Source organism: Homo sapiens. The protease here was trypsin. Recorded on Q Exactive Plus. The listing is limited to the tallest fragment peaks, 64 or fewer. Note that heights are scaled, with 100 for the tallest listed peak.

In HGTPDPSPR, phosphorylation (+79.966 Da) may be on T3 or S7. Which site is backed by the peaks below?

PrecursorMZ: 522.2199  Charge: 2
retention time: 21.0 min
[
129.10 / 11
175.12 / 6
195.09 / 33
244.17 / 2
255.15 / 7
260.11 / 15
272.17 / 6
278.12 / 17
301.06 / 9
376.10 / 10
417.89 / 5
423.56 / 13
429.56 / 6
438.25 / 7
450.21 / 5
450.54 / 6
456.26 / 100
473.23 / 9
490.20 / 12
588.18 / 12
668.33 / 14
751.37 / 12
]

The site is T3, that is, HGT(+79.97)PDPSPR. On the basis of y4 at 456.26, b5 at 588.18 and y6 at 668.33, the site that fits is T3, not S7.

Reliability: 0.99
Fragment assignments: 175.12: y1, 195.09: b2, 255.15: y2-17, 272.17: y2, 278.12: b3-98, 376.10: b3, 438.25: y4-18, 456.26: y4, 473.23: prec-98(2+), 490.20: b5-98, 588.18: b5, 668.33: y6, 751.37: y7-98